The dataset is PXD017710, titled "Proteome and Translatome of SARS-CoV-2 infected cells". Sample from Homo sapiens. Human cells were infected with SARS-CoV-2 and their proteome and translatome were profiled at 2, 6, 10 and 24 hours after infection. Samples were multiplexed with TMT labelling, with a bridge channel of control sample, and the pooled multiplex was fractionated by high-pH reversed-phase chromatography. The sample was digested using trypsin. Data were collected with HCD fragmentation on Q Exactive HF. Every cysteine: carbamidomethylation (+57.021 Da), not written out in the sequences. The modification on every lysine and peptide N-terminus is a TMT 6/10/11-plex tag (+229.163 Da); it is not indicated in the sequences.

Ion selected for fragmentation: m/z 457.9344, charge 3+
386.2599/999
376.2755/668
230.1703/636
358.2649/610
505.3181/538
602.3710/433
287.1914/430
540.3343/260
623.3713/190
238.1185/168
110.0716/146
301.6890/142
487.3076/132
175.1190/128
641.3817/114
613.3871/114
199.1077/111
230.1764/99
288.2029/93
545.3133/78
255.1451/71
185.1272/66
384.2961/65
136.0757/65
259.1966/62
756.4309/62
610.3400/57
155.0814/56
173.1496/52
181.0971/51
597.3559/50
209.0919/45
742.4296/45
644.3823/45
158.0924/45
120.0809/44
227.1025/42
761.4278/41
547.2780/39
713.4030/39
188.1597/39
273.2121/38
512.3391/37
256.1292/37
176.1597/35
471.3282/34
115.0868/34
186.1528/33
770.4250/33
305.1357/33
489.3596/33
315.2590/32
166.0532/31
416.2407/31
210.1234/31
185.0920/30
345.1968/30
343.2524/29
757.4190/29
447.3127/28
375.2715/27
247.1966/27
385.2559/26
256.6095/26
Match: GVPGTEPEK (99%)
Modified residues: only the fixed ones | Formula: C55[13C]8H104N12[15N]2O19 | Theoretical neutral mass: 1370.7811 Da | Error: +0.2 ppm | Matched intensity: 75% | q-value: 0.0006 | Residues whose order the peaks leave open: P3-G4
Labelled peaks:
386.2599/999 <b2+>
376.2755/668 <y1+>
230.1703/636 <intact tag>
358.2649/610 <a2+>
505.3181/538 <y2+>
602.3710/433 <y3+>
287.1914/430 <b1+>
540.3343/260 <b4+>
623.3713/190 <b5-H2O+>
238.1185/168 <internal PGT-H2O>
110.0716/146 <?>
301.6890/142 <y3++>
487.3076/132 <y2-H2O+>
175.1190/128 <?>
641.3817/114 <b5+>
613.3871/114 <a5+>
199.1077/111 <internal EP-CO>
230.1764/99 <?>
288.2029/93 <?>
545.3133/78 <?>
255.1451/71 <?>
185.1272/66 <?>
384.2961/65 <?>
136.0757/65 <?>
259.1966/62 <a1+>
756.4309/62 <?>
610.3400/57 <?>
155.0814/56 <internal PG>
173.1496/52 <?>
181.0971/51 <?>
597.3559/50 <?>
209.0919/45 <internal EP-H2O>
742.4296/45 <a6+>
644.3823/45 <?>
158.0924/45 <?>
120.0809/44 <?>
227.1025/42 <internal EP>
761.4278/41 <?>
547.2780/39 <?>
713.4030/39 <y4-H2O+>
188.1597/39 <?>
273.2121/38 <?>
512.3391/37 <a4+>
256.1292/37 <internal PGT>
176.1597/35 <?>
471.3282/34 <?>
115.0868/34 <?>
186.1528/33 <?>
770.4250/33 <b6+>
305.1357/33 <?>
489.3596/33 <?>
315.2590/32 <?>
166.0532/31 <?>
416.2407/31 <?>
210.1234/31 <?>
185.0920/30 <?>
345.1968/30 <?>
343.2524/29 <?>
757.4190/29 <?>
447.3127/28 <?>
375.2715/27 <?>
247.1966/27 <?>
385.2559/26 <?>
256.6095/26 <?>